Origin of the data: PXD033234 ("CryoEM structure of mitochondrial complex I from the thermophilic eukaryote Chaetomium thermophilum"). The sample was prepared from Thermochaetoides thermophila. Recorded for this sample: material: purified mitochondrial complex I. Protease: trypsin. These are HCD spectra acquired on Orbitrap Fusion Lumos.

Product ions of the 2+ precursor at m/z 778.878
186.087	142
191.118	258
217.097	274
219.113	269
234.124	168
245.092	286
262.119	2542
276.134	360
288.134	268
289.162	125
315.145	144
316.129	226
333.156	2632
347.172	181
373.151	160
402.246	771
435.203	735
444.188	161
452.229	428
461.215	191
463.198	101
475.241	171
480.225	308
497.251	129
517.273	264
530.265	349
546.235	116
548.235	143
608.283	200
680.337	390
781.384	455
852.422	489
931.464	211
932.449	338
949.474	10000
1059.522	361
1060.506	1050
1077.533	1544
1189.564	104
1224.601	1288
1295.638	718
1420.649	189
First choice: FNAFQPATYDLNR (confidence 99%)
Molecular formula: C71H101N19O21 | Theoretical neutral mass: 1555.7419 Da | Explained intensity: 93% | Cleavages seen: 10 of 12 | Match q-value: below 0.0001 | Protein: ATP synthase subunit d, mitochondrial (CTHT_0014470, G0S1Q8) | Location: 75-87 | Organism: Chaetomium thermophilum | Observed mass: 1555.741 Da | Residues the ladder does not order: F1-N2, N12-R13
Explained peaks:
186.087	142 "internal NA"
191.118	258 "internal AF-28"
217.097	274 "unassigned"
219.113	269 "internal AF"
234.124	168 "a2"
245.092	286 "b2-17"
262.119	2542 "b2"
276.134	360 "internal FQ"
288.134	268 "unassigned"
289.162	125 "y2"
315.145	144 "b3-18"
316.129	226 "b3-17"
333.156	2632 "b3"
347.172	181 "internal AFQ"
373.151	160 "unassigned"
402.246	771 "y3"
435.203	735 "unassigned"
444.188	161 "unassigned"
452.229	428 "a4"
461.215	191 "internal NAFQ"
463.198	101 "b4-17"
475.241	171 "y8^2+"
480.225	308 "b4"
497.251	129 "unassigned"
517.273	264 "y4"
530.265	349 "y9-18^2+"
546.235	116 "unassigned"
548.235	143 "internal PATYD"
608.283	200 "b5"
680.337	390 "y5"
781.384	455 "y6"
852.422	489 "y7"
931.464	211 "y8-18"
932.449	338 "y8-17"
949.474	10000 "y8"
1059.522	361 "y9-18"
1060.506	1050 "y9-17"
1077.533	1544 "y9"
1189.564	104 "unassigned"
1224.601	1288 "y10"
1295.638	718 "y11"
1420.649	189 "unassigned"